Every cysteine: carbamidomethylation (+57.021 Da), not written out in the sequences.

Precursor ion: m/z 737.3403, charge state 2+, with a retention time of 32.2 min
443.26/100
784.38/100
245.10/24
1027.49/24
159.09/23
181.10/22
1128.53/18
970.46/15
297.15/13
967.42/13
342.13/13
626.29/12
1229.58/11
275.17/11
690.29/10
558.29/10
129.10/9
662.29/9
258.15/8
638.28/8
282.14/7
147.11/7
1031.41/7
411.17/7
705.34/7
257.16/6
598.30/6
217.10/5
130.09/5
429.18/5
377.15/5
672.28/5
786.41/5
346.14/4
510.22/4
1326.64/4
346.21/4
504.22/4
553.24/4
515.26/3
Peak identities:
147.11,y1 +K
275.17,y2 +Q
346.21,y3 +A
443.26,y4 +P
558.29,y5 +D
784.38,y7 +PE
970.46,y8 +W
1027.49,y9 +G
1128.53,y10 +T
1229.58,y11 +T
1326.64,y12 +P
245.10,b2 +M[Oxidation]P
346.14,b3 +T
504.22,b5 +TG
690.29,b6 +W
1031.41,b9 +PED
129.10,y1-H2O
130.09,y1-NH3
257.16,y2-H2O
258.15,y2-NH3
181.10,b2-CH4SO
282.14,b3-CH4SO
429.18,b4-H2O
626.29,b6-CH4SO
672.28,b6-H2O
967.42,b9-CH4SO
217.10,a2
662.29,a6
705.34,parent-CH4SO++
297.15,internal PAQ
342.13,internal PED
510.22,internal PEDPA
638.28,internal PEDPAQ
159.09,immonium W
Candidate: M[Oxidation]PTTGWPEDPAQK
Conf.: 0.99
Mods: oxidation on M1
Theoretical neutral mass: 1472.6606 Da
Mass error: +3.7 ppm
Taxon: Sordaria macrospora

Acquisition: Species: Sordaria macrospora. Sample details: strain: R19027 (wild type); genotype: wild type; genome: PRJNA391581; material: mycelium; time: 7 days; medium: BMM liquid medium; method: trypsin digestion, pH 8. The peptides result from digestion with trypsin.